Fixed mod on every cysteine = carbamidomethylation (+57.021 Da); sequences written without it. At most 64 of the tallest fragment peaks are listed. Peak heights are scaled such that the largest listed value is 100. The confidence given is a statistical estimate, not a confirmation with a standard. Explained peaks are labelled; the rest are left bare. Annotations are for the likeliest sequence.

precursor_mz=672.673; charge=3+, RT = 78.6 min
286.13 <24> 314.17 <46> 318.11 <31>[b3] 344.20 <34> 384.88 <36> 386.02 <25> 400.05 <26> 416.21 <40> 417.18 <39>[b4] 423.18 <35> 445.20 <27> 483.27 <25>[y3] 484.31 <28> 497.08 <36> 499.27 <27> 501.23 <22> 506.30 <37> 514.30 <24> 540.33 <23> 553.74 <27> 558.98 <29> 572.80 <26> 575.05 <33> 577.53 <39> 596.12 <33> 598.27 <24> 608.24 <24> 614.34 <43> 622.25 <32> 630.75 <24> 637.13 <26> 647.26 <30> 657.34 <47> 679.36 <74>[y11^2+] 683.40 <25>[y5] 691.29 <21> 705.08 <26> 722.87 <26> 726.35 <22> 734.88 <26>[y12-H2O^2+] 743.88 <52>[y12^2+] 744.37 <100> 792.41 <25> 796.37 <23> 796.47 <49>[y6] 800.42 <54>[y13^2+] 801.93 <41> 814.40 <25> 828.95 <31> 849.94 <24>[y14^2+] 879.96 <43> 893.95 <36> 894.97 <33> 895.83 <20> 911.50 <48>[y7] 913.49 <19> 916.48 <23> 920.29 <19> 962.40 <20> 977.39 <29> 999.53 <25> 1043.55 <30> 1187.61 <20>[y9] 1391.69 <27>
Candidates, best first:
1. ADMVIEAVFEDLSLK[+43.0058]HR (confidence 0.85)
Mods: carbamylation on K15
Explained intensity: 23%
Cleavages seen: 9 of 16
Observed mass: 2014.997 Da

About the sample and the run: Cleaved with trypsin. Instrument used: timsTOF Pro.